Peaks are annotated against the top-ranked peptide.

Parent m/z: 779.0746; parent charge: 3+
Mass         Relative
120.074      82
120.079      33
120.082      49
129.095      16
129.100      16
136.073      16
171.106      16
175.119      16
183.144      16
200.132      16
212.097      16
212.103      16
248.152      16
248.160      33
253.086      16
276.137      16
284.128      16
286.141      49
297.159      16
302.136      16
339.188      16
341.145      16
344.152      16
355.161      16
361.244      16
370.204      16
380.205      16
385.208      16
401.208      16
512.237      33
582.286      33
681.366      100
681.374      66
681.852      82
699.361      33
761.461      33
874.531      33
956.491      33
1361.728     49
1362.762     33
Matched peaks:
mz,ion
248.16,y2 +TK
361.24,y3 +I
874.53,y8
681.37,y12(2+)
699.36,b7
297.16,b3-18
512.24,b5-17
582.29,b6-18
956.49,b9-18
286.14,internal VDA
302.14,internal SVD
341.15,internal PNE
385.21,internal VDAV
120.08,immonium F
Possible sequences:
  QVSVDAVFQPNEM(+15.99)IDTIAITK	fairly confident
Precursor mass error: +10.4 ppm
Cleavages seen: 5 of 20
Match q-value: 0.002
Precursor neutral mass: 2334.202 Da
Residues whose order the peaks leave open: Q1-V7, F8-Q9, P10-M13, I14-A18, T20-K21

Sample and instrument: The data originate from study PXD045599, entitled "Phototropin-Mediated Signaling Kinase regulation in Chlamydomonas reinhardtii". The biological source of the sample is Chlamydomonas reinhardtii. enzyme=trypsin. Data acquired on TripleTOF 5600.